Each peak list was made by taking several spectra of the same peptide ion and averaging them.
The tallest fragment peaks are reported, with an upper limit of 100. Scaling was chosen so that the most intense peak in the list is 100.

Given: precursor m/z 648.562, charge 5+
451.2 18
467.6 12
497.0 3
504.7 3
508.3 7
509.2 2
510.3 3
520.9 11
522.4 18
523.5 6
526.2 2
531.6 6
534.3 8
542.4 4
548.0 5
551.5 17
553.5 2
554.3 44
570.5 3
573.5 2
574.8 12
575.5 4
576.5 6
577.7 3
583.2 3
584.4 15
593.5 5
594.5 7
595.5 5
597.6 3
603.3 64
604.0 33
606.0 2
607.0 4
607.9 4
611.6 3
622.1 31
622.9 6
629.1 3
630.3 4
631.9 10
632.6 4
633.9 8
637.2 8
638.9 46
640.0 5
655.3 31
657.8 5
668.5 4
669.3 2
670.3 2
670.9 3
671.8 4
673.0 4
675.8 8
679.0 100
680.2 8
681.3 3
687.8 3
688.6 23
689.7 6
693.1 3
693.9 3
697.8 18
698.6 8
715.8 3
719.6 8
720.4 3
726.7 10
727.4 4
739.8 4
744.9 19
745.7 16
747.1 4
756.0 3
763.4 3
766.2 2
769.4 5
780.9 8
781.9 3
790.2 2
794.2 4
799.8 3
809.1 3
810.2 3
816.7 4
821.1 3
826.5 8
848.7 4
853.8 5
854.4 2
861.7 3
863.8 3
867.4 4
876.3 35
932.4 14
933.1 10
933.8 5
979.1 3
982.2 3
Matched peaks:
m/z 451.2: y1 +K(+304.21)
m/z 522.4: y2 +A
m/z 574.8: y9^2+
m/z 603.3: y10^2+ +G
m/z 638.9: y11^2+ +A
m/z 688.6: y12^2+ +V
m/z 744.9: y13^2+ +L
m/z 534.3: b8^2+
m/z 826.5: b13^2+
m/z 876.3: b14^2+ +V
m/z 932.4: b15^2+ +L
m/z 523.5: y2 M+1
Assignment: (+304.21)-AAAEHIGLPVNNC(+57.02)VLVAGSQPGVSAAK(+304.21) [98%]
Molecular formula: C127[13C]14H236N40[15N]2O42S
Backbone bonds with an ion: 9 of 26
Stretches of unproven order: A1-L8, P9-C13, S19-A25

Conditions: The sample derives from Arabidopsis thaliana. The fragments were produced by CID. Expect fragment mass errors of up to 0.5 m/z.